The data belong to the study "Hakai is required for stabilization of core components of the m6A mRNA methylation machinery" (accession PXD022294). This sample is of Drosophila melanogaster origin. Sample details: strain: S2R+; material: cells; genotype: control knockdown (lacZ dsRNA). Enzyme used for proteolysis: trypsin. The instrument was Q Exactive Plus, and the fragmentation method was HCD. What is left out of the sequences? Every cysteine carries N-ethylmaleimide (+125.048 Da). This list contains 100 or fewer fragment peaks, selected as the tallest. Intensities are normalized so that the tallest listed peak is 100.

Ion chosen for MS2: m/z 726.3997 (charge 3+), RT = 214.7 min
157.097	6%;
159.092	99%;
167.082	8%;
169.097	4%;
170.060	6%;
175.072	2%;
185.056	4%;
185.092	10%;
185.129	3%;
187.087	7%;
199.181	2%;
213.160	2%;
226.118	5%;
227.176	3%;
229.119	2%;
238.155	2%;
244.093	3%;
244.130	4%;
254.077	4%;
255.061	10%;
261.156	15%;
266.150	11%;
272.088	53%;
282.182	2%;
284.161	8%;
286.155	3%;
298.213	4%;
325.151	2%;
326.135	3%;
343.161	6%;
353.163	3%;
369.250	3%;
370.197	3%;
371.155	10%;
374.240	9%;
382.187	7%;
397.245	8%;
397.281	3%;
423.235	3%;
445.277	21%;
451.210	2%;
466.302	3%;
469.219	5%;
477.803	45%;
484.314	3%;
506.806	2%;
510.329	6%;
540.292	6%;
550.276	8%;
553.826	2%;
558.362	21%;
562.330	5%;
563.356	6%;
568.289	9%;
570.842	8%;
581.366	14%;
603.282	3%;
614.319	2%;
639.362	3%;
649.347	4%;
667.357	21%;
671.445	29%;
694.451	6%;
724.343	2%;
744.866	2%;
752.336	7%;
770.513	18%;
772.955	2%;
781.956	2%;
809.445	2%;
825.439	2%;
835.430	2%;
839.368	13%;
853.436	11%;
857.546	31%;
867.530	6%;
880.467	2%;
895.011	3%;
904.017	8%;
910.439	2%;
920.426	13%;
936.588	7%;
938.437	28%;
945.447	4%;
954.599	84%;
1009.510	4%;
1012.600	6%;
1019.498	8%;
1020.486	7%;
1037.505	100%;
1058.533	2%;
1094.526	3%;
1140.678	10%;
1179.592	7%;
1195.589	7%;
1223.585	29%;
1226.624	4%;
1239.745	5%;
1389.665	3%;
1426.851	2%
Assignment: (+42.01)-DNVPFHSVVWPSVLLAINK, likely, 80%; else anything else, long shot, 20%
Identified fragments: 261.156 = y2 | 374.240 = y3 | 445.277 = y4 | 558.362 = y5 | 671.445 = y6 | 770.513 = y7 | 857.546 = y8 | 954.599 = y9 | 477.803 = y9++ | 1140.678 = y10 | 570.842 = y10++ | 1239.745 = y11 | 781.956 = y14++ | 904.017 = y16++ | 272.088 = b2 | 371.155 = b3 | 752.336 = b6 | 839.368 = b7 | 938.437 = b8 | 1037.505 = b9 | 1223.585 = b10 | 244.130 = y2-NH3 | 936.588 = y9-H2O | 562.330 = y10-NH3++ | 772.955 = y14-H2O++ | 895.011 = y16-H2O++ | 254.077 = b2-H2O | 255.061 = b2-NH3 | 920.426 = b8-H2O | 1019.498 = b9-H2O | 1020.486 = b9-NH3 | 1389.665 = b12-H2O | 744.866 = b13-H2O++ | 244.093 = a2 | 343.161 = a3 | 724.343 = a6 | 910.439 = a8 | 1009.510 = a9 | 1195.589 = a10 | 157.097 = int(PS-CO) | 167.082 = int(PS-H2O) | 185.092 = int(PS) | 185.129 = int(LA) | 199.181 = int(LL-CO) | 213.160 = int(VL) | 227.176 = int(LL) | 266.150 = int(PSV-H2O) | 284.161 = int(PSV) | 286.155 = int(VW) | 298.213 = int(LLA) | 382.187 = int(PFH) | 397.245 = int(PSVL) | 397.281 = int(VLLA) | 423.235 = int(HSVV) | 469.219 = int(PFHS) | 510.329 = int(PSVLL) | 568.289 = int(PFHSV) | 581.366 = int(PSVLLA) | 667.357 = int(PFHSVV) | 159.092 = immonium W